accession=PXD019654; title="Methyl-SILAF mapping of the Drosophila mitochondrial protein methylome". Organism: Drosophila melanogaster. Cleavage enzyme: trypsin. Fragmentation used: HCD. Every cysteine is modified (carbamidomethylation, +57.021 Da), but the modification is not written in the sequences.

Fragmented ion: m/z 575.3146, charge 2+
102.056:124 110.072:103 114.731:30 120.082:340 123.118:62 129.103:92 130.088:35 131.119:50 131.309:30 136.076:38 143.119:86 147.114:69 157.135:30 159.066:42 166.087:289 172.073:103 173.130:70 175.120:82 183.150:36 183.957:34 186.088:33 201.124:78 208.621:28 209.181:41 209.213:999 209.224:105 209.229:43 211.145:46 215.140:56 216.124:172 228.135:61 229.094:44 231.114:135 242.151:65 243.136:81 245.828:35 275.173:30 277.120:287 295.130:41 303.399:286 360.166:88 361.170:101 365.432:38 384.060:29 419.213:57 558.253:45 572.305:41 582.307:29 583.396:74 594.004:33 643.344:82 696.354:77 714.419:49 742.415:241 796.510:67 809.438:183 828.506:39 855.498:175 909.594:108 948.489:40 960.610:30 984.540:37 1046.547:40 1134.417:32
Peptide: KTNLDAVIEF, probability 0.99
PTMs: none
Theoretical neutral mass: 1148.6077 Da
Explained intensity: 28%
Bonds covered: 5 of 9
Measured neutral mass: 1148.615 Da
Specificity: one end was not made by the enzyme
Residues whose order the peaks leave open: K1-D5
Peak assignments: 166.087: y1, 295.130: y2, 572.305: b5, 643.344: b6, 742.415: b7, 855.498: b8, 984.540: b9, 277.120: y2-H2O, 714.419: a7, 102.056: Imm-E, 120.082: Imm-F